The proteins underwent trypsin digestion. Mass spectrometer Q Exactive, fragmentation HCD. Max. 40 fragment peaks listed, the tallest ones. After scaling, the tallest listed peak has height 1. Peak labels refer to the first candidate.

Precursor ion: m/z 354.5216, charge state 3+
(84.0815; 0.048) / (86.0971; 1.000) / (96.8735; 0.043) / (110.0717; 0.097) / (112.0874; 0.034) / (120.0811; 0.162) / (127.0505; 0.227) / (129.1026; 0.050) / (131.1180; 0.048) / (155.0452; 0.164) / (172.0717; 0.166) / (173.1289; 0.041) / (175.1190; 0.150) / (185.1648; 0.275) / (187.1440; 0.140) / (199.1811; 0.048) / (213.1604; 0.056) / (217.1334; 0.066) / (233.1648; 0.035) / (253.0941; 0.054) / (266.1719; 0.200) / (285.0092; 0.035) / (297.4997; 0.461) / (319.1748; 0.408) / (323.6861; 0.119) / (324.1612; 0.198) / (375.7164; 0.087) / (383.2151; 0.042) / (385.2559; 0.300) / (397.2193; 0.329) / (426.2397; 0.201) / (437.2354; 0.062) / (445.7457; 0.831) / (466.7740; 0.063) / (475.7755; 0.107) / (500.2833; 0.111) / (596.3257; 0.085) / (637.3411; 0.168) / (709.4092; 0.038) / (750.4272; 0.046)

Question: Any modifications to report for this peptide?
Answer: None.

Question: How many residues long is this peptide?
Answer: Residue count: 9.

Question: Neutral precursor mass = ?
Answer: Taking the proton mass 1.00728 off the m/z and then multiplying by 3 gives 1060.543 Da.

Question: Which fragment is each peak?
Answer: 175.12 [y1], 266.17 [y4²⁺], 323.69 [y5²⁺], 397.22 [y6²⁺], 445.75 [y7²⁺], 297.50 [y7³⁺], 172.07 [b2], 437.24 [y7-NH3²⁺], 155.05 [b2-NH3], 86.10 [immonium L/I], 112.09 [immonium R-NH3], 120.08 [immonium F]

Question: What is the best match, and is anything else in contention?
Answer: GNPFDSLRR [0.99]
Likely co-fragmented peptide: LVTLHDPIR/3 at m/z 355.21, with 213.16 [b2], 385.26 [y3], 500.28 [y4], 637.34 [y5], 750.43 [y6]